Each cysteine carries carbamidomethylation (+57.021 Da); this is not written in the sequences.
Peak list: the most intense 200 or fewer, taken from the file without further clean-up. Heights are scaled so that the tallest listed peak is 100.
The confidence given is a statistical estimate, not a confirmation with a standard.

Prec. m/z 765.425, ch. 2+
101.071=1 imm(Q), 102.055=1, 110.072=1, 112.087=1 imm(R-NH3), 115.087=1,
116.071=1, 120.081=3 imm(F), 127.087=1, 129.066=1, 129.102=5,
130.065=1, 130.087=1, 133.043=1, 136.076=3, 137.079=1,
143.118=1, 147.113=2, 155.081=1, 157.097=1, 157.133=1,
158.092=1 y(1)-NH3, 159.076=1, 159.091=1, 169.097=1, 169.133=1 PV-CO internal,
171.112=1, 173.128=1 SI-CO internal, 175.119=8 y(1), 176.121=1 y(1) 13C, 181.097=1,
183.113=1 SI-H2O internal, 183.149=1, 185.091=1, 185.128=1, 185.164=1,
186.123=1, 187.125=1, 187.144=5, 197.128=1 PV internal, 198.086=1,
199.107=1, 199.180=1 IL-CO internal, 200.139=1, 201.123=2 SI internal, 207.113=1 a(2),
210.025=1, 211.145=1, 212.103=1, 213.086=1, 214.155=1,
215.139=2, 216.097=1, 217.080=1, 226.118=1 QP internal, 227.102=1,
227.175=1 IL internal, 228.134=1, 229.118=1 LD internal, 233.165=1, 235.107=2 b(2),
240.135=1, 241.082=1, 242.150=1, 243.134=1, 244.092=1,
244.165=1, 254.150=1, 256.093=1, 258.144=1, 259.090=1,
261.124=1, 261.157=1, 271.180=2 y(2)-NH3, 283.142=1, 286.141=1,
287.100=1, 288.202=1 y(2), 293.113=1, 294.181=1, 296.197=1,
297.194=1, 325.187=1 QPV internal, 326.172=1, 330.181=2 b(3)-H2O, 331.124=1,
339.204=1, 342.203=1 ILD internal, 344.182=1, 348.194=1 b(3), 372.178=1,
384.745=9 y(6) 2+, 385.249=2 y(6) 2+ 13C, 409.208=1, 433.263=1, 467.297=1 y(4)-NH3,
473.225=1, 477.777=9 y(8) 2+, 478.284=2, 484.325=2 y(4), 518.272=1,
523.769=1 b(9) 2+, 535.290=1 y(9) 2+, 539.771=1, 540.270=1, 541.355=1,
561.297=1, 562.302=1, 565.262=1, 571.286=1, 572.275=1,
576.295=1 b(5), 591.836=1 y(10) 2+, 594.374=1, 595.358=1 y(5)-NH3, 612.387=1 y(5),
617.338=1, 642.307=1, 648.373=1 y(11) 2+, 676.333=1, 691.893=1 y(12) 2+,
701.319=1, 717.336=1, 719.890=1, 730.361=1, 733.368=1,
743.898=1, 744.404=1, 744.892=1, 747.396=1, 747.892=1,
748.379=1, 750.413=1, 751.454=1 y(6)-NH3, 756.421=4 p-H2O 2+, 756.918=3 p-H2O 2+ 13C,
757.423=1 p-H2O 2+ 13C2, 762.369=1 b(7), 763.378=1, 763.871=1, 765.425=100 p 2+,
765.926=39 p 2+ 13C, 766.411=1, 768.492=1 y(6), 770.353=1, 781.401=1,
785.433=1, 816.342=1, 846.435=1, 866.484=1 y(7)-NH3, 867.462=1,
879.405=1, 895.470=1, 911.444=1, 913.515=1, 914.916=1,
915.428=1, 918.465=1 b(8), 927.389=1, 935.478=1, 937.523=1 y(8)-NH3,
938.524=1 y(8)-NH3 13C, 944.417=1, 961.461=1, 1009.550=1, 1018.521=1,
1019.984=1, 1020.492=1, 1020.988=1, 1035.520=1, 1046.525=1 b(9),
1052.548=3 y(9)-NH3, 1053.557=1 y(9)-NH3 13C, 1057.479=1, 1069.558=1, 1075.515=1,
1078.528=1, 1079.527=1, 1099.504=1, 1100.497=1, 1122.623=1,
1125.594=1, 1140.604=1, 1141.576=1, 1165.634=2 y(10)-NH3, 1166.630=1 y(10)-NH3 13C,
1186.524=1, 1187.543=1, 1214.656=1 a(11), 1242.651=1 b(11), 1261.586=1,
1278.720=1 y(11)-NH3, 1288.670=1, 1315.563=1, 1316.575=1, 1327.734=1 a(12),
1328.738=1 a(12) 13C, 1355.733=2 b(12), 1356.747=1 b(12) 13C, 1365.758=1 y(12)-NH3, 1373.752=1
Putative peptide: FSILDADRQPVLR [99%]
Elemental formula: C68H112N20O20; Calculated mass: 1528.8362 Da; Backbone bonds with an ion: 10 of 12; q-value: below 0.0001; Protein's organism: Mus musculus; Order not shown by the fragments: A6-D7, P10-V11

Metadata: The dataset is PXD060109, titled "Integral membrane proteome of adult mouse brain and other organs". The sample was prepared from Mus musculus. Conditions of this sample: genotype: wild type; material: lung; extract: integral membrane fraction (carbonate-extracted); time: adult. Proteolysis was carried out with trypsin.